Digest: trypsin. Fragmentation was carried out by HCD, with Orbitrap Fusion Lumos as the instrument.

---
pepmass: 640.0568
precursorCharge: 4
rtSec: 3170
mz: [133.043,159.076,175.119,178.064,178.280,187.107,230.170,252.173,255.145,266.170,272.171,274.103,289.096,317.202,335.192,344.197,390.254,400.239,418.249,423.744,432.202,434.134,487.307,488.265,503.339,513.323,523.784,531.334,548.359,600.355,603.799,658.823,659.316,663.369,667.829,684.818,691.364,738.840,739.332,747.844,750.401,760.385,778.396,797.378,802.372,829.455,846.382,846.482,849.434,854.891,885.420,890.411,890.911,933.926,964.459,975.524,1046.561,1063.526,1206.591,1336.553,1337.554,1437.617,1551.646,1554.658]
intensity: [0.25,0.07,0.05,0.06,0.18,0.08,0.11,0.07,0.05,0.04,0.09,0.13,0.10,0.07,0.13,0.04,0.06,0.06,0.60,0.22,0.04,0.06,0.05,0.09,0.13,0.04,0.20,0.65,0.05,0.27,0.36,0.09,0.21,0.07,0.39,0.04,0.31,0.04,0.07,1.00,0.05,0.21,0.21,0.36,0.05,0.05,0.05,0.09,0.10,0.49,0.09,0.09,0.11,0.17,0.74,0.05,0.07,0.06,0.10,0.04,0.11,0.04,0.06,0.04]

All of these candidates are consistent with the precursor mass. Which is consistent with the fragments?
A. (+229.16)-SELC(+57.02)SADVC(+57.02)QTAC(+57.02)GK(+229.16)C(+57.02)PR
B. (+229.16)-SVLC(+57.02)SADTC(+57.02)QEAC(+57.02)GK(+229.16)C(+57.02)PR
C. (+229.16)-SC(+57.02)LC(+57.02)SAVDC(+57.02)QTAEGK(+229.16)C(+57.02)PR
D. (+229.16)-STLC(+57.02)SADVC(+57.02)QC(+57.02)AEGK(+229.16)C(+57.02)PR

It's D: (+229.16)-STLC(+57.02)SADVC(+57.02)QC(+57.02)AEGK(+229.16)C(+57.02)PR.

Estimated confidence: 99%
Fragment matches: 133.043 [imm. C(cam)]; 159.076 [internal SA]; 175.119 [y1]; 230.170 [tag ion]; 255.145 [y2-NH3]; 272.171 [y2]; 274.103 [internal SAD]; 289.096 [internal C(+57.02)Q]; 317.202 [b1]; 390.254 [a2]; 400.239 [b2-H2O]; 418.249 [b2]; 423.744 [y5 2+]; 432.202 [y3]; 434.134 [internal C(+57.02)SAD]; 488.265 [y6 2+]; 503.339 [a3]; 513.323 [b3-H2O]; 523.784 [y7 2+]; 531.334 [b3]; 603.799 [y8 2+]; 658.823 [y9-H2O 2+]; 659.316 [y9-NH3 2+]; 663.369 [a4]; 667.829 [y9 2+]; 691.364 [b4]; 738.840 [y10-H2O 2+]; 739.332 [y10-NH3 2+]; 747.844 [y10 2+]; 750.401 [a5]; 760.385 [b5-H2O]; 778.396 [b5]; 797.378 [y11 2+]; 829.455 [y5-NH3]; 846.382 [y12-NH3 2+]; 846.482 [y5]; 849.434 [b6]; 854.891 [y12 2+]; 890.411 [y13 2+]; 890.911 [y13 2+ isotope]; 933.926 [y14 2+]; 964.459 [b7]; 975.524 [y6]; 1046.561 [y7]; 1063.526 [b8]; 1206.591 [y8]